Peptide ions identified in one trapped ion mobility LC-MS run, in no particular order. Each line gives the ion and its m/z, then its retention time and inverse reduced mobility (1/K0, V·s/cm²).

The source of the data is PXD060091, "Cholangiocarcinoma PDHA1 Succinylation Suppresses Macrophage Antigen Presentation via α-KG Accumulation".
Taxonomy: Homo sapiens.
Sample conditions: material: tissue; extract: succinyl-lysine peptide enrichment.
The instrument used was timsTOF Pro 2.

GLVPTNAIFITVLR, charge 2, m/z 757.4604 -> 1/K0 1.030, RT 59.0 min
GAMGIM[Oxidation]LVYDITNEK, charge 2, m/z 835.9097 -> 1/K0 1.079, RT 52.9 min
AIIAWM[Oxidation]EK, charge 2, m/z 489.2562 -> 1/K0 0.832, RT 30.3 min
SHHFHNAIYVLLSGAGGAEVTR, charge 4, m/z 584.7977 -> 1/K0 0.843, RT 39.4 min
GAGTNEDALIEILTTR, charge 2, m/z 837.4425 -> 1/K0 1.085, RT 55.0 min
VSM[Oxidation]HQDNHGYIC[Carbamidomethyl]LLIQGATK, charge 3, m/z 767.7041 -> 1/K0 0.936, RT 38.8 min
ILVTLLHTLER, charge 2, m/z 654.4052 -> 1/K0 1.019, RT 45.6 min
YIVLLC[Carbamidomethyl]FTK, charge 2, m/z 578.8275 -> 1/K0 0.904, RT 52.2 min
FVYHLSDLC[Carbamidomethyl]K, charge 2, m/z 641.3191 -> 1/K0 0.951, RT 30.5 min
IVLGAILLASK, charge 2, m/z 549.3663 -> 1/K0 0.924, RT 52.9 min
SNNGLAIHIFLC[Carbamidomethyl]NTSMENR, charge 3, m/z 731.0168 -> 1/K0 0.901, RT 46.4 min
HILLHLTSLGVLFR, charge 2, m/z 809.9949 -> 1/K0 1.101, RT 51.9 min
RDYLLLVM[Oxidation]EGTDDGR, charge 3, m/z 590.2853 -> 1/K0 0.853, RT 37.9 min
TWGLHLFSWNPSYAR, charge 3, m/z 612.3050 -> 1/K0 0.865, RT 52.8 min
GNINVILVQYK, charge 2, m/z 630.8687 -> 1/K0 0.957, RT 41.1 min
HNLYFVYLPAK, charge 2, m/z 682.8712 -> 1/K0 0.974, RT 41.3 min
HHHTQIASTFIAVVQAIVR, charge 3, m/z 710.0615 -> 1/K0 0.916, RT 55.1 min
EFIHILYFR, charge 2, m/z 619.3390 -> 1/K0 0.945, RT 48.7 min
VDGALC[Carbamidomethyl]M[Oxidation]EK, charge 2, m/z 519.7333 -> 1/K0 0.839, RT 9.5 min
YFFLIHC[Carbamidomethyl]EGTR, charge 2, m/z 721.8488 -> 1/K0 1.073, RT 38.5 min
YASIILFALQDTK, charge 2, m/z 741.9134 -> 1/K0 1.033, RT 57.0 min
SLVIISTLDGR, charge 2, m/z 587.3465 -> 1/K0 0.918, RT 45.3 min
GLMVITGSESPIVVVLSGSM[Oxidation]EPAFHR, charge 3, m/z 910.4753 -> 1/K0 1.164, RT 57.6 min
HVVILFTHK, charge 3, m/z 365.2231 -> 1/K0 0.733, RT 20.4 min
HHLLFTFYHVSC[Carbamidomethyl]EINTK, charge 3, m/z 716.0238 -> 1/K0 0.955, RT 36.9 min
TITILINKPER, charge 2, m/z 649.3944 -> 1/K0 0.989, RT 28.5 min
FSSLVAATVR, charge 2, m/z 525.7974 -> 1/K0 0.848, RT 31.0 min
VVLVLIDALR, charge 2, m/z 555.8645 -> 1/K0 0.929, RT 54.8 min
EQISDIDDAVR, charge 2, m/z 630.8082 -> 1/K0 0.936, RT 25.2 min
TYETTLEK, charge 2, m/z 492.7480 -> 1/K0 0.846, RT 12.7 min
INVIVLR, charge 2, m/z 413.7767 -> 1/K0 0.794, RT 35.7 min
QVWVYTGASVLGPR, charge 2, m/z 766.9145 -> 1/K0 1.043, RT 45.8 min
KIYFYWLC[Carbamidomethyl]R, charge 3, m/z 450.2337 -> 1/K0 0.774, RT 46.1 min
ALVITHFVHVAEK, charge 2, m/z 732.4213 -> 1/K0 1.083, RT 32.1 min
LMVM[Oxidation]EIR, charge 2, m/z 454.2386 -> 1/K0 0.827, RT 23.6 min
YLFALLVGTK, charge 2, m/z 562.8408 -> 1/K0 0.912, RT 55.1 min
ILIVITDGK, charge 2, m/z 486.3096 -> 1/K0 0.840, RT 37.5 min
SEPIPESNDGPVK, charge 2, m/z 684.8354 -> 1/K0 0.951, RT 17.6 min
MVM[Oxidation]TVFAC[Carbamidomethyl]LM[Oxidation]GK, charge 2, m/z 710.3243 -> 1/K0 0.987, RT 41.8 min
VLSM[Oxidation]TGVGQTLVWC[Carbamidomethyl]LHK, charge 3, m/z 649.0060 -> 1/K0 0.937, RT 42.9 min
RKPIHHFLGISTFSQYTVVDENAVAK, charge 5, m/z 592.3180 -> 1/K0 0.837, RT 35.7 min
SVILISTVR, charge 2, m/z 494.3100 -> 1/K0 0.848, RT 35.4 min
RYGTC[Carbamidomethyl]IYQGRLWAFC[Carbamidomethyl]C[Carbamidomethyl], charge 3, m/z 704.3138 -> 1/K0 0.875, RT 44.2 min
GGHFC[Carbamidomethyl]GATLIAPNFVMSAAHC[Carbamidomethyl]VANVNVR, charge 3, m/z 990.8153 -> 1/K0 1.110, RT 51.6 min
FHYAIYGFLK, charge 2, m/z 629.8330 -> 1/K0 0.964, RT 44.0 min
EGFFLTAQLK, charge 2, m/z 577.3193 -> 1/K0 0.904, RT 47.5 min
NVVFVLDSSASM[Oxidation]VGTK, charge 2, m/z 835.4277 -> 1/K0 1.069, RT 42.4 min
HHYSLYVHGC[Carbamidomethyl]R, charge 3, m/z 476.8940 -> 1/K0 0.798, RT 8.5 min